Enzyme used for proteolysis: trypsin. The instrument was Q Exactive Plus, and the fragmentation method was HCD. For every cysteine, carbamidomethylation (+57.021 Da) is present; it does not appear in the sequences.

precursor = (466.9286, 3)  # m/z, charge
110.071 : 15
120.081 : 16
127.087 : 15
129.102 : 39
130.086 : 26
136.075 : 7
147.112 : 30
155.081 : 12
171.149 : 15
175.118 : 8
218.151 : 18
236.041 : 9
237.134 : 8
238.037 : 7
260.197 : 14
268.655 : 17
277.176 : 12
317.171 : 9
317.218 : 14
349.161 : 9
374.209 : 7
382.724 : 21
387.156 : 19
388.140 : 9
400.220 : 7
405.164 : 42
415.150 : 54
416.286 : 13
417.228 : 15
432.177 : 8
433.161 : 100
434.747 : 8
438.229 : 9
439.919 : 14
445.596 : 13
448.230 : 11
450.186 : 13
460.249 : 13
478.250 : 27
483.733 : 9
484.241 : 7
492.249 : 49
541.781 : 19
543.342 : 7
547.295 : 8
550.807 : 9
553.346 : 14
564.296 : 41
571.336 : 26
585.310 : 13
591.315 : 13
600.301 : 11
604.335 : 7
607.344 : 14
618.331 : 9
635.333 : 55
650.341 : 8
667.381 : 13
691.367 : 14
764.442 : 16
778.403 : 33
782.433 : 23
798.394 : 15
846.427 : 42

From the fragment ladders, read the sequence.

The neutral mass is 1397.764 Da for the 3+ precursor at m/z 466.9286.

y-ion series, C-terminus onward, starting at 19.018 (water plus a proton):
y1 147.112: +128.094 = K
y2 218.151: +71.039 = A
y3 317.218: +99.067 = V
y4 416.286: +99.068 = V
y5 553.346: +137.060 = H
y6 667.381: +114.035 = N
y7 764.442: +97.061 = P
Spacing between the final y ion and MH+: 634.33 = a gap (residues unknown)

The b series goes from the N-terminus, and its starting value is a proton (1.007):
b? 417.228: +416.221 = a gap (residues unknown)
b? 564.296: +147.068 = F
b? 635.333: +71.037 = A
b? 846.427: +211.094 = a gap that may be N + P (this step gives no order)

Together the steps give [416.221 Da]FAPNHVVAK, with each open stretch written as its mass.

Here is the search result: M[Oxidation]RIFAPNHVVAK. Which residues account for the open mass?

416.221 = M[Oxidation]RI (calculated 416.221)
Its calculated mass is 1397.760 Da, and the precursor gives 1397.764.

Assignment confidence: firm
Identified fragments:
| m/z | ion |
|---|---|
| 110.071 | immonium H |
| 120.081 | immonium F |
| 129.102 | y1-H2O |
| 130.086 | y1-NH3 |
| 147.112 | y1 |
| 218.151 | y2 |
| 277.176 | y5++ |
| 317.218 | y3 |
| 349.161 | internal-PNH |
| 374.209 | y7-NH3++ |
| 382.724 | y7++ |
| 416.286 | y4 |
| 417.228 | b3 |
| 445.596 | precursor-CH4SO+++ |
| 448.230 | internal-PNHV |
| 483.733 | b8-NH3++ |
| 492.249 | b8++ |
| 541.781 | b9++ |
| 547.295 | internal-PNHVV |
| 553.346 | y5 |
| 564.296 | b4 |
| 571.336 | b5-CH4SO |
| 591.315 | b10++ |
| 618.331 | internal-PNHVVA |
| 635.333 | b5 |
| 667.381 | y6 |
| 764.442 | y7 |
| 782.433 | b7-CH4SO |
| 846.427 | b7 |